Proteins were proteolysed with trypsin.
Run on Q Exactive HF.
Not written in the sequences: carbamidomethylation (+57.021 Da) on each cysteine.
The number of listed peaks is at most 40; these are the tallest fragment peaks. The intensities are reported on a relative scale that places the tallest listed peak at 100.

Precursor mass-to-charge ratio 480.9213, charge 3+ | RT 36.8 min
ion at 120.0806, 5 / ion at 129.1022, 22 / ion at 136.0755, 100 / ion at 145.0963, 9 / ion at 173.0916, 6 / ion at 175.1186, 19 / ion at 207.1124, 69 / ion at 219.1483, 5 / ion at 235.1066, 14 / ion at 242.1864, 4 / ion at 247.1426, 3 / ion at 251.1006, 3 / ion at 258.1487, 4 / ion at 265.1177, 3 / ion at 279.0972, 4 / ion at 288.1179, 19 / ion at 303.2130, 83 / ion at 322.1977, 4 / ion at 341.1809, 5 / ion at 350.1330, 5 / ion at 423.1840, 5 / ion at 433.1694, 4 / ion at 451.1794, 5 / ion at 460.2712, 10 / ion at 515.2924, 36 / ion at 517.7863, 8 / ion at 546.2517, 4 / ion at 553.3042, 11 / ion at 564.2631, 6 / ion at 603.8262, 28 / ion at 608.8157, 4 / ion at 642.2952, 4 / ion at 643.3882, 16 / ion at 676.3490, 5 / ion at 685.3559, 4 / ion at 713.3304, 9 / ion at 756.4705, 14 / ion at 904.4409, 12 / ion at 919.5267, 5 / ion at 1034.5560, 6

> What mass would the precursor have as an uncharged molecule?
The value is 1439.742 Da, the product of (m/z − 1.00728) and 3.

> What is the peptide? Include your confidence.
AYTADYLKPDKR (confidence 0.99)

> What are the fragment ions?
- 136.0755: immonium Y
- 145.0963: internal TA-CO
- 173.0916: internal TA
- 175.1186: y1+
- 207.1124: a2+
- 235.1066: b2+
- 242.1864: internal LK
- 251.1006: internal DY-CO
- 258.1487: y4++
- 265.1177: internal YT
- 279.0972: internal DY
- 288.1179: internal TAD
- 303.2130: y2+
- 322.1977: y5++
- 341.1809: internal KPD
- 350.1330: internal ADY
- 451.1794: internal YTAD
- 460.2712: y7++
- 515.2924: y4+
- 517.7863: y8++
- 553.3042: y9++
- 603.8262: y10++
- 643.3882: y5+
- 676.3490: y11-H2O++
- 685.3559: y11++
- 756.4705: y6+
- 919.5267: y7+
- 1034.5560: y8+

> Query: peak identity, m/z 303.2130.
Ion: y2+. m/z: 303.2130. Corresponds to the last 2 residues (KR), charge 1+.

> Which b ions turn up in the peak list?
b2.